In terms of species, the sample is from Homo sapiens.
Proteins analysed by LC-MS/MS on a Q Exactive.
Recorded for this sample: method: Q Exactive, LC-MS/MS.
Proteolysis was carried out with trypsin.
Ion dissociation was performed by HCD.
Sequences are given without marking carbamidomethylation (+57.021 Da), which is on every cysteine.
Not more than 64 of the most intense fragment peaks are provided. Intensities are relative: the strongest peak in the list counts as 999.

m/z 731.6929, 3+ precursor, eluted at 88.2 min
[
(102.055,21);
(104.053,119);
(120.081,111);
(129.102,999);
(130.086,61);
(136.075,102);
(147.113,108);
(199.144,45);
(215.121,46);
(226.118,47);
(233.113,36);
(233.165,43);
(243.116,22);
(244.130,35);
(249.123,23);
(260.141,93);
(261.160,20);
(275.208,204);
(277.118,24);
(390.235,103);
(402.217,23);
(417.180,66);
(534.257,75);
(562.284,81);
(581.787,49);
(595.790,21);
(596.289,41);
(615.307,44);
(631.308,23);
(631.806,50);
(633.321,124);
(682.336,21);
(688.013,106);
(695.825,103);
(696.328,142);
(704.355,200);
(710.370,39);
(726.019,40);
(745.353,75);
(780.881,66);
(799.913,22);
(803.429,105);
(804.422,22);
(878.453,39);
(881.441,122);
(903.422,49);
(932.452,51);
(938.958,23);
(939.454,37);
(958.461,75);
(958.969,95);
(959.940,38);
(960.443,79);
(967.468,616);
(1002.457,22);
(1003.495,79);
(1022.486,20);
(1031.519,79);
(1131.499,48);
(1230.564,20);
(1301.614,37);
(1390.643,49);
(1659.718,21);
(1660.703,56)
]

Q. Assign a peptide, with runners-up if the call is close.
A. MKGDYYRYLAEVAAGDDKK (0.99)

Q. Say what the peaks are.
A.
* 129.102 = y(1)-H2O
* 967.468 = y(17)²⁺
* 275.208 = y(2)
* 704.355 = y(7)
* 696.328 = b(11)²⁺+i
* 633.321 = y(6)
* 881.441 = y(15)²⁺
* 104.053 = immonium M
* 147.113 = y(1)
* 688.013 = y(18)³⁺
* 803.429 = y(8)
* 390.235 = y(3)
* 695.825 = b(11)²⁺
* 136.075 = immonium Y
* 958.969 = y(17)-H2O²⁺+i
* 260.141 = b(2)
* 562.284 = y(5)
* 1031.519 = y(18)²⁺
* 960.443 = b(17)²⁺+i
* 1003.495 = y(10)
* 745.353 = b(12)²⁺
* 958.461 = y(17)-H2O²⁺
* 780.881 = b(13)²⁺
* 130.086 = y(1)-NH3
* 1390.643 = b(11)
* 615.307 = y(6)-H2O
* 726.019 = precursor-NH3³⁺
* 959.940 = b(17)²⁺
* 939.454 = y(16)²⁺+i
* 244.130 = y(4)-H2O²⁺
* 631.308 = b(10)²⁺
* 402.217 = y(8)²⁺
* 938.958 = y(16)²⁺
* 243.116 = b(2)-NH3
* 799.913 = y(14)²⁺
* 102.055 = immonium E
* 595.790 = b(9)²⁺